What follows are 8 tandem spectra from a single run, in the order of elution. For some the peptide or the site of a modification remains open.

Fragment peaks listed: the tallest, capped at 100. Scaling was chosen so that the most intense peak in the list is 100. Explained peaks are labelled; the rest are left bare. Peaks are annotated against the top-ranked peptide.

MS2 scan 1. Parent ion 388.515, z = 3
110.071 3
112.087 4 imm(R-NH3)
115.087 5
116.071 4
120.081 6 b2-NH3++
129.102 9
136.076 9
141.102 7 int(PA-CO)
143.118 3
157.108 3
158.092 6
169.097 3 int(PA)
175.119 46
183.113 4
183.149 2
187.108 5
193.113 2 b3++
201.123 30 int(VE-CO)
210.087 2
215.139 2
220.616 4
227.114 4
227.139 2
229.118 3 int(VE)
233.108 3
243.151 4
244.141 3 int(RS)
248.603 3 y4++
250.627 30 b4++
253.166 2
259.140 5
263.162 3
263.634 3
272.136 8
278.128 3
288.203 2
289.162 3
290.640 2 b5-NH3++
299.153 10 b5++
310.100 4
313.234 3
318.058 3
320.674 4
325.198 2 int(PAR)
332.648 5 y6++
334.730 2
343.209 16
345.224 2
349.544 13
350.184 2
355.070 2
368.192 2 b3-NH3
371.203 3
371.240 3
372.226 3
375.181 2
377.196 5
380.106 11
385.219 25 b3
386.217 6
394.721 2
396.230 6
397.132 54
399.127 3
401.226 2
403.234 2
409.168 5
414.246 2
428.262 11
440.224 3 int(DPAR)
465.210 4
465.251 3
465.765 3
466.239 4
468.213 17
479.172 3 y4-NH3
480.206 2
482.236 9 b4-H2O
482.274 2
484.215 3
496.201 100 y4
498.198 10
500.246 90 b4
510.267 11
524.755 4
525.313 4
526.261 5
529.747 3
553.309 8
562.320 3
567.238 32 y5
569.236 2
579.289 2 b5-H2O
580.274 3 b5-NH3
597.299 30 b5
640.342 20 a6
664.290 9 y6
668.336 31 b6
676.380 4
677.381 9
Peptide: RVEDPARSCM (confidence 70%); or RVEDPASRCM (confidence 20%)
The order of two neighbouring residues is in doubt.

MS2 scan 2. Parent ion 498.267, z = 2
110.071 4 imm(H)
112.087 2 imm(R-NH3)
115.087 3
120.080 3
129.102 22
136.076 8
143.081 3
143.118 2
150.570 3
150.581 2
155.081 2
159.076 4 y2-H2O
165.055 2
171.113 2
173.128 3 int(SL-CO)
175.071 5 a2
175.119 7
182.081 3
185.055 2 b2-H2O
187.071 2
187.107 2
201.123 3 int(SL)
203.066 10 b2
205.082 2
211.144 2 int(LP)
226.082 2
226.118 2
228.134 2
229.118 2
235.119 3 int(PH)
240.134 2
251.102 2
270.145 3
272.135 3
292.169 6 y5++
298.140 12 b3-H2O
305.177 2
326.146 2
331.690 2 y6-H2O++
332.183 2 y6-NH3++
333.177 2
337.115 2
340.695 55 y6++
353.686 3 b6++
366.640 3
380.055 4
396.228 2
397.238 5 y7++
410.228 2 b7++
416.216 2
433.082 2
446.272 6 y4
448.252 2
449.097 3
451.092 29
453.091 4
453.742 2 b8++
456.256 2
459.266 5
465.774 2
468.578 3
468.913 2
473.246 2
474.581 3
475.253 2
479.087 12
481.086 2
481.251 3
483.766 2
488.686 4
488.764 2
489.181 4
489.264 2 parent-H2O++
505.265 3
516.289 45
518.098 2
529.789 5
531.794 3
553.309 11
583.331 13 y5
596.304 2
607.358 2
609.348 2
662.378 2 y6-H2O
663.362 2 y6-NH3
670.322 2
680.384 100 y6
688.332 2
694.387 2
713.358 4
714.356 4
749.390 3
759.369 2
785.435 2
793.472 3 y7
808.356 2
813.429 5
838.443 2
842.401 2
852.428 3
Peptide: DSLPHRLSA (confidence 98%)
Modifications: none | Monoisotopic mass: 994.5196 Da

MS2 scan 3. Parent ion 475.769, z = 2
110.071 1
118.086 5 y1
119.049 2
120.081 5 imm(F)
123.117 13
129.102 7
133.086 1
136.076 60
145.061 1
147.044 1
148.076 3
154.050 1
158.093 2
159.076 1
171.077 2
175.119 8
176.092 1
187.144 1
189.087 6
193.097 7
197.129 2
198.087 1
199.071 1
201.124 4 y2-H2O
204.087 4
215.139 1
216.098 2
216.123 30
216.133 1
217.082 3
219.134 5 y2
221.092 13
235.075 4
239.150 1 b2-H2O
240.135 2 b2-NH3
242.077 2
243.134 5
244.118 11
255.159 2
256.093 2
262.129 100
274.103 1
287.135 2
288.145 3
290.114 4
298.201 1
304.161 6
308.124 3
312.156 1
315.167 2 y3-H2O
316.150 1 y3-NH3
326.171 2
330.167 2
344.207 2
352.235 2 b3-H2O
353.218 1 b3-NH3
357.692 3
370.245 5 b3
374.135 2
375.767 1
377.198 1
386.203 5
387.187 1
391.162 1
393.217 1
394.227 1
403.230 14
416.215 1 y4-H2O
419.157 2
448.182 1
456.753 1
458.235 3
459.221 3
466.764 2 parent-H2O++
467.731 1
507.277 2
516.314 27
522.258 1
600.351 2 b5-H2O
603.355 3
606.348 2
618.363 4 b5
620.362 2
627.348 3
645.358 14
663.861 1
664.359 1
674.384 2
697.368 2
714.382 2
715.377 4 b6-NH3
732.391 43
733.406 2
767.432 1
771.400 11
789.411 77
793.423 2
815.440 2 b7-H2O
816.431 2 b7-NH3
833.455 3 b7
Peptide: KQIFTNTV (confidence 80%); or another sequence or form (confidence 20%)

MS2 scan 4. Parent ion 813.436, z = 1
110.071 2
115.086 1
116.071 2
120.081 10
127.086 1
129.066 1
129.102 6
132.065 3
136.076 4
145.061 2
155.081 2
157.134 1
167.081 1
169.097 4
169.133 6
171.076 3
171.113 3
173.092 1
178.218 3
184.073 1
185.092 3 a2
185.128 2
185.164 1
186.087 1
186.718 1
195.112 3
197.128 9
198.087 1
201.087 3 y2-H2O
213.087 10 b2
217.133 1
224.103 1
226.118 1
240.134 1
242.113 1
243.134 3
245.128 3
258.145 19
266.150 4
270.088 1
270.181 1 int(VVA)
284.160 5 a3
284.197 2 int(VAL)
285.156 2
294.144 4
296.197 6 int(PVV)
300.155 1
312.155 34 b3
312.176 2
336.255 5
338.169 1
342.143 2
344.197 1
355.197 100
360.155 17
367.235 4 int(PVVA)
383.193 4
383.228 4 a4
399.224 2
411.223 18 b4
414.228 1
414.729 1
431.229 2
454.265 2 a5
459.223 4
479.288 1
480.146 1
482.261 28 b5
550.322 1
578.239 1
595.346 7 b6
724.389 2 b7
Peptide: DPVVALEA (confidence 85%); or another sequence or form (confidence 15%)
Modifications: none | Monoisotopic mass: 812.4280 Da

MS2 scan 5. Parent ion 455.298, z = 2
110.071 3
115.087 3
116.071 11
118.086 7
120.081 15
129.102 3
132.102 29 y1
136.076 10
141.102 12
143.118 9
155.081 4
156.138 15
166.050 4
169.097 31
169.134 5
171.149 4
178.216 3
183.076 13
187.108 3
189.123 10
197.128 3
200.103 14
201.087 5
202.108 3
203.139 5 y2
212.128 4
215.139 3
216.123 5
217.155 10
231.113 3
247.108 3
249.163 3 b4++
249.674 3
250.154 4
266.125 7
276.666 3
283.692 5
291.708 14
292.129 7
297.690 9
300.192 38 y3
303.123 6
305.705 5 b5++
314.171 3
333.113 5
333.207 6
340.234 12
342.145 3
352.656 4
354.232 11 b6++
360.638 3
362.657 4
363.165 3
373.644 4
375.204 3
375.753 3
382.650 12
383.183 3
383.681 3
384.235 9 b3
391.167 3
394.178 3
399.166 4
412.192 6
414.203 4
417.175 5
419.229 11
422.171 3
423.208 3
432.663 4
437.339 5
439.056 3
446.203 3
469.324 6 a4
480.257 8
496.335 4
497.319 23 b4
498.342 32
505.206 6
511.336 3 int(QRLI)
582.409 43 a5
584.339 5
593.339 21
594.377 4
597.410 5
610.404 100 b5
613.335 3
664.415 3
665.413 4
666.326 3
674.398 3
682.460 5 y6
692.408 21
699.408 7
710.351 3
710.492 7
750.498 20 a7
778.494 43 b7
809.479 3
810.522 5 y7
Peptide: VQRLIPAL (confidence 95%)
Modifications: none | Monoisotopic mass: 908.5807 Da
Likely co-fragmented peptide: EALVPILR [z=2] - b2 = 201.087 | b3 = 314.171 | y4 = 498.342 | y5 = 597.410 | y6 = 710.492

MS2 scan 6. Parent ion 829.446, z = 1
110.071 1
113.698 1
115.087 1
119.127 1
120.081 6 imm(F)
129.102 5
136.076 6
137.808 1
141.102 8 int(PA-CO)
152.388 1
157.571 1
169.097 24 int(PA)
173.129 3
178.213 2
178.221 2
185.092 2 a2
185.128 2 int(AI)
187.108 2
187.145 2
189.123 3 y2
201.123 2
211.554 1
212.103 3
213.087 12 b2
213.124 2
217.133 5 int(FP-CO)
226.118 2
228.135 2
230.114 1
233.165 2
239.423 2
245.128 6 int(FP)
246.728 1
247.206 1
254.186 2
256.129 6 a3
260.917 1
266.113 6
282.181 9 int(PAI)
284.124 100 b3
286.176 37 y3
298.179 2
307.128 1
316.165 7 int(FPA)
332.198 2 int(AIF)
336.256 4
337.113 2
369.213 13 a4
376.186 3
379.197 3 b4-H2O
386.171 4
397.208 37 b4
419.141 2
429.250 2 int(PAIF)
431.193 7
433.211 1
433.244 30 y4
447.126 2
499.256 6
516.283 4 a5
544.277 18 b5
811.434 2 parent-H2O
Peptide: DPAIFPAV (confidence 90%)
Modifications: none | Monoisotopic mass: 828.4382 Da

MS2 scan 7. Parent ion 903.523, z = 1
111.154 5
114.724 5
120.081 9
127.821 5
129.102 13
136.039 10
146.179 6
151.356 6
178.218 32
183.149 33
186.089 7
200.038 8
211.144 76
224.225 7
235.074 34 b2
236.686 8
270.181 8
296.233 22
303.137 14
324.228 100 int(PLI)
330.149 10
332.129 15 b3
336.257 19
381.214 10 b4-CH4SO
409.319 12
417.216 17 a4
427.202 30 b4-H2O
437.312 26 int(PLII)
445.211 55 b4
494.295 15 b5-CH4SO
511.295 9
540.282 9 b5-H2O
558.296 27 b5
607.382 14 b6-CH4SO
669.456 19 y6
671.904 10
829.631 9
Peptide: SM(ox)PLIITI (confidence 95%)
Modifications: oxidation on M2 | Monoisotopic mass: 902.5147 Da

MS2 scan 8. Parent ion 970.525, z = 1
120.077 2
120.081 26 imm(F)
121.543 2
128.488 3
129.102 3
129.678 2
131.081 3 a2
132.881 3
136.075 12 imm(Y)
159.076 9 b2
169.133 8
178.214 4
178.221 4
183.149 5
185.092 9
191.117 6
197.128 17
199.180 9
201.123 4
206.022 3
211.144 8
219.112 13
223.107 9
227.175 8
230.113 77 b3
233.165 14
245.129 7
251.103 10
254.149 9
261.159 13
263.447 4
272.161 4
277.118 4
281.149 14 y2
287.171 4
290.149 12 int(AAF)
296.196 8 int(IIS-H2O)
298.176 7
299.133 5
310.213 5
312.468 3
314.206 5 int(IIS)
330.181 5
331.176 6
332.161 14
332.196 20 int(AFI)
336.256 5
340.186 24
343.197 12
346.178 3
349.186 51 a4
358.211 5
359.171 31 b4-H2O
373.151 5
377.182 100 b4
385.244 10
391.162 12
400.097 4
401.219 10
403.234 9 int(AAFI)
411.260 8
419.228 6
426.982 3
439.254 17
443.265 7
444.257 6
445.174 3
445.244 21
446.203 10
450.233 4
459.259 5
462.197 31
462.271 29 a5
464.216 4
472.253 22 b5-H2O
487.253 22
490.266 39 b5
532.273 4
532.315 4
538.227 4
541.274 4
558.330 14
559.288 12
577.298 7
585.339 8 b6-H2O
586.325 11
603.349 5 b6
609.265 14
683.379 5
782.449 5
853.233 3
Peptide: SAAFIISYV (confidence 90%)
Modifications: none | Monoisotopic mass: 969.5171 Da

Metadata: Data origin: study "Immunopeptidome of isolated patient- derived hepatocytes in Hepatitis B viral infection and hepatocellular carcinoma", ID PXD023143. In terms of species, the sample is from Homo sapiens. Experimental condition: extract: HLA-I bound peptides (immunoprecipitation). The experiment did not involve protease digestion of the sample. Measured on Orbitrap Fusion Lumos (HCD).